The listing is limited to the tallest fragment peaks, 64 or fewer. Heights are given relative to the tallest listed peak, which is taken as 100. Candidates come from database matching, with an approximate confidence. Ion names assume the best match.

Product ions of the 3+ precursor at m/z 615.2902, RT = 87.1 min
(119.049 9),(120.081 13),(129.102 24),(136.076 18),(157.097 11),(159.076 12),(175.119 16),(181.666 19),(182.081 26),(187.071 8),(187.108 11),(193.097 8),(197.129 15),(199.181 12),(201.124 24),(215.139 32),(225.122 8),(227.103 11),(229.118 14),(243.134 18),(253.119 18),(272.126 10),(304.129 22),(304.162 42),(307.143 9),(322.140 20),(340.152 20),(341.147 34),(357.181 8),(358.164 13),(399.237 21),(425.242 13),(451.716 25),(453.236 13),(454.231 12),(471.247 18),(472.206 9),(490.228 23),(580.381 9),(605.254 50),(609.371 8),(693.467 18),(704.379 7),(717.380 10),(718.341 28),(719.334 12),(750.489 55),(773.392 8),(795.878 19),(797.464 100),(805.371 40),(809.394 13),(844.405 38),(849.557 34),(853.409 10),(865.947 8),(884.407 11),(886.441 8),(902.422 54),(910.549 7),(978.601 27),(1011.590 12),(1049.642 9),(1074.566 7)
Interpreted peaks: 175.12 = y1 | 304.16 = y2 | 490.23 = y4 | 605.25 = y5 | 718.34 = y6 | 805.37 = y7 | 902.42 = y8 | 451.72 = y8 2+ | 243.13 = b2 | 358.16 = b3 | 471.25 = b4 | 884.41 = y8-H2O | 225.12 = b2-H2O | 340.15 = b3-H2O | 453.24 = b4-H2O | 215.14 = a2 | 357.18 = internal LEN | 472.21 = internal LEND
First choice: EIDILENDPSLDADER (confident)
PTMs: none
Elemental formula: C76H122N20O33
Calculated monoisotopic mass: 1842.8483 Da
Precursor error: +0.2 ppm
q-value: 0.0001
Taxon: Mycobacterium tuberculosis
Neutral mass: 1842.849 Da
Order taken from the database: E1-I2, L5-D8, A13-D14

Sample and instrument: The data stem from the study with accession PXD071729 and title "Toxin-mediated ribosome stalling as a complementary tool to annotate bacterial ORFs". The sample originates from Mycobacterium tuberculosis H37Rv. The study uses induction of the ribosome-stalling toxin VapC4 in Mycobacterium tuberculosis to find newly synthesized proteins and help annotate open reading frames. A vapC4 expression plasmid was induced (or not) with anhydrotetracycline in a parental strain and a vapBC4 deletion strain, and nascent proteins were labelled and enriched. The protease used was trypsin. Source instrument: Orbitrap Eclipse.